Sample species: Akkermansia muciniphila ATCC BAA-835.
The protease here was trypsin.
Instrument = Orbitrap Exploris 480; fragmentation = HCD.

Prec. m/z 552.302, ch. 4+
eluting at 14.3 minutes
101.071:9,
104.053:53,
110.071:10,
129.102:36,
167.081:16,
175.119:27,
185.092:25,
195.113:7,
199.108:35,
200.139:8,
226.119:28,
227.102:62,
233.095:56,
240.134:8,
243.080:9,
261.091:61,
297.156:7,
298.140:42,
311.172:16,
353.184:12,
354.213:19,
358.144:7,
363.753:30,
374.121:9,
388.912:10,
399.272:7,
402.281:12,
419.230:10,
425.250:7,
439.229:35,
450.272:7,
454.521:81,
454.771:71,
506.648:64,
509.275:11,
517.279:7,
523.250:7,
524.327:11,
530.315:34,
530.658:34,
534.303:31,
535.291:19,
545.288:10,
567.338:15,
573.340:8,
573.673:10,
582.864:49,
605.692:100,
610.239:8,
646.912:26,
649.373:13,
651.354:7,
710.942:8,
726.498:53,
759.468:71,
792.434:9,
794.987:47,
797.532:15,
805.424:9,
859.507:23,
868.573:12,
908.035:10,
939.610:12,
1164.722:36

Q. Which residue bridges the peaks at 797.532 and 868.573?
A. The residue matching the gap of 71.041 is alanine (A), residue mass 71.037.

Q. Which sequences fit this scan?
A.
* EMMPEAPQKPQAAAPVKVKR - firm

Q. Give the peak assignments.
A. 605.692 [y17+++] | 454.521 [y17++++] | 759.468 [y14++] | 454.771 [y17++++ 13C] | 506.648 [y14+++] | 227.102 [PE internal] | 261.091 [b2+] | 233.095 [a2+] | 726.498 [y6+] | 104.053 [Imm-M] | 582.864 [y11++] | 794.987 [y15++] | 298.140 [PEA internal] | 1164.722 [y11+] | 439.229 [PQAAA internal] | 199.108 [PE-CO internal] | 363.753 [y6++] | 226.119 [PQ internal] | 175.119 [y1+] | 646.912 [y12++] | 859.507 [y16++] | 354.213 [PQK internal] | 311.172 [AAAP internal] | 797.532 [y7+] | 649.373 [y18+++] | 939.610 [y9+] | 868.573 [y8+] | 402.281 [y3+] | 388.912 [y11+++] | 908.035 [y17++] | 573.673 [y16+++ 13C] | 243.080 [b2-H2O+] | 101.071 [Imm-Q] | 374.121 [b3-H2O+] | 573.340 [y16+++] | 710.942 [y13++] | 240.134 [AAP internal] | 297.156 [APQ internal] | 358.144 [MPE internal] | 523.250 [PEAPQ internal] | 425.250 [APQK internal] | 399.272 [y7++]